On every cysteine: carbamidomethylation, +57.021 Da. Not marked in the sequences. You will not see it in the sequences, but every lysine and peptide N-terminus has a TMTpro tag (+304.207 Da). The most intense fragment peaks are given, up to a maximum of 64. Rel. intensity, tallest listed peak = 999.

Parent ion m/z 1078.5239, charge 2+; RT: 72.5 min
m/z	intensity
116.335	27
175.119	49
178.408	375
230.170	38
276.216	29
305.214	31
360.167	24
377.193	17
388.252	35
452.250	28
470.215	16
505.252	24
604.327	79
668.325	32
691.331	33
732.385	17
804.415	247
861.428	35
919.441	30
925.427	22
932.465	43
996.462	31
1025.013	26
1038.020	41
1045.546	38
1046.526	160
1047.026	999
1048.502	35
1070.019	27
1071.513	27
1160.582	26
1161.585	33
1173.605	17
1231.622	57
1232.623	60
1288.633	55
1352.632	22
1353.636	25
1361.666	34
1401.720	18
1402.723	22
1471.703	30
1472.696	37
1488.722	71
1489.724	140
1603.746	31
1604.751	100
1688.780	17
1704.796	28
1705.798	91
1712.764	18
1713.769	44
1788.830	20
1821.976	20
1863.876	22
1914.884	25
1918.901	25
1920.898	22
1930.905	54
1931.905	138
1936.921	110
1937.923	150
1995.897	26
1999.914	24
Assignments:
  175.119 y1 +R
  377.193 y2 +W(ox)
  505.252 y3 +Q
  691.331 y4 +W
  804.415 y5 +L
  919.441 y6 +D
  1160.582 y8 +IQ
  1231.622 y9 +A
  1488.722 y11 +QE
  1603.746 y12 +D
  1704.796 y13 +T
  452.250 b1 +M(ox)
  668.325 b3 +TD
  925.427 b5 +QE
  996.462 b6 +A
  1352.632 b9 +IQD
  360.167 y2-NH3
  1471.703 y11-NH3
  604.327 b3-CH4SO
  732.385 b4-CH4SO
  861.428 b5-CH4SO
  932.465 b6-CH4SO
  1045.546 b7-CH4SO
  1173.605 b8-CH4SO
  1288.633 b9-CH4SO
  1401.720 b10-CH4SO
  1046.526 prec-CH4SO²⁺
  1070.019 prec-NH3²⁺
  305.214 intact tag
  1161.585 y8 13C
  1232.623 y9 13C
  1353.636 b9 13C
  1402.723 b10-CH4SO 13C
  1472.696 y11-NH3 13C
Match: M(ox)TDQEAIQDLWQW(ox)R
ID confidence: highly likely
Other candidates: none found
Modifications: oxidation on M1 and oxidation on W13 | Monoisotopic mass: 2155.0329 Da | Mass error: +0.2 ppm | Intensity explained: 35% | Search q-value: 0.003 | Observed mass: 2155.033 Da | Order taken from the database: Q4-E5, I7-Q8

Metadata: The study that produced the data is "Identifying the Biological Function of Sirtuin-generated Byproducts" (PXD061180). The sample is from Homo sapiens. Digest: trypsin. The spectra come from Orbitrap Fusion Lumos, and fragmentation was by HCD.